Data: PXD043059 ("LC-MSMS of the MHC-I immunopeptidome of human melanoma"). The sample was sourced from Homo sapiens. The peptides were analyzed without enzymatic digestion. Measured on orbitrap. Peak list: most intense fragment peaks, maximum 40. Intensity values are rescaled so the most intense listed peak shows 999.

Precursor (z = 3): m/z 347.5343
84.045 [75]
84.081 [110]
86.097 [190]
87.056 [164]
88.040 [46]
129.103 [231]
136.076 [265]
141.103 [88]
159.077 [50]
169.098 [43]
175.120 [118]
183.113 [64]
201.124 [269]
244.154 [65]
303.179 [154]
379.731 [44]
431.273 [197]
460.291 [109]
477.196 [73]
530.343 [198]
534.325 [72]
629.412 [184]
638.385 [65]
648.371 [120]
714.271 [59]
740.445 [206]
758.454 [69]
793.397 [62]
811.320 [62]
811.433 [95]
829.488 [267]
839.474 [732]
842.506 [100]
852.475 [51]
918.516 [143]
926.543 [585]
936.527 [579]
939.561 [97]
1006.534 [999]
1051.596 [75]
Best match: NPAEVVKQR (0.99)
Chemical formula: C44H77N15O14 | Calculated mass: 1039.5774 Da | Matched intensity: 33% | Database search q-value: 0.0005 | Precursor neutral mass: 1039.581 Da | Order not fixed by the main ion series: none
Assignments: Imm-E-H2O = 84.045, Imm-K-NH3 = 84.081, a1+ = 87.056, y1+ = 175.120, y2+ = 303.179, y6++ = 379.731, y3+ = 431.273, y4+ = 530.343, y5+ = 629.412, y6-H2O+ = 740.445, y6+ = 758.454, y7+ = 829.488, y8+ = 926.543